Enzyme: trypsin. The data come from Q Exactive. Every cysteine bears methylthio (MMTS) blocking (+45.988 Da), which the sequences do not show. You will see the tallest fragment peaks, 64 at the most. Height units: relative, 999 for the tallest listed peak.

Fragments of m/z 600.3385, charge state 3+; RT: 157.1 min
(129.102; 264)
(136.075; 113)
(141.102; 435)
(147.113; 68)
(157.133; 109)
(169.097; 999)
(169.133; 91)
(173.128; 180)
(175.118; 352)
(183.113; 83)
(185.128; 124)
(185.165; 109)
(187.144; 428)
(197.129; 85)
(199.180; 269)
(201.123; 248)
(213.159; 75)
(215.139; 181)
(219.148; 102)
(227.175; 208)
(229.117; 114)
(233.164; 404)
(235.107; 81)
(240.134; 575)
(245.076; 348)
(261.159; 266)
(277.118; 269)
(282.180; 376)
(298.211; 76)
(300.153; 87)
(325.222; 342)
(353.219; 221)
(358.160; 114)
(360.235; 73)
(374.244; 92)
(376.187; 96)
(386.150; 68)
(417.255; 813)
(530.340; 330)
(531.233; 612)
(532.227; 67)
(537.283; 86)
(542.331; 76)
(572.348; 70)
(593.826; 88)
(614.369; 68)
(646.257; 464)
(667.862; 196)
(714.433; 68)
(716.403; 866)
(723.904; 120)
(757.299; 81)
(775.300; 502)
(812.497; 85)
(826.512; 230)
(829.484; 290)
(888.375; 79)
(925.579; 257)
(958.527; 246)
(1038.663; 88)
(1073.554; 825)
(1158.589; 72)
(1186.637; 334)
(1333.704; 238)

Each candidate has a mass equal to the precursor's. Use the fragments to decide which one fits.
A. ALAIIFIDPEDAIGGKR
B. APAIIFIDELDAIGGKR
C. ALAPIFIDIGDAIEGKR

Answer: B (APAIIFIDELDAIGGKR). Per candidate, the matched b and y ions number 6 for A, 16 for B and 11 for C.

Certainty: confident
Peak annotations: 141.102 a2, 157.133 internal-AI-CO, 169.097 b2, 175.118 y1, 185.128 internal-AI, 199.180 internal-II-CO, 201.123 internal-ID-CO, 227.175 internal-II, 229.117 internal-ID, 233.164 internal-IF-CO, 240.134 b3, 245.076 internal-DE, 261.159 internal-IF, 282.180 internal-PAI, 298.211 internal-AII, 300.153 internal-LDA, 325.222 a4, 353.219 b4, 358.160 internal-IDE, 360.235 y3, 374.244 internal-IIF, 376.187 internal-FID, 417.255 y4, 530.340 y5, 537.283 y10++, 542.331 internal-PAIIF, 593.826 y11++, 716.403 y7, 723.904 y13++, 829.484 y8, 958.527 y9, 1073.554 y10, 1186.637 y11, 1333.704 y12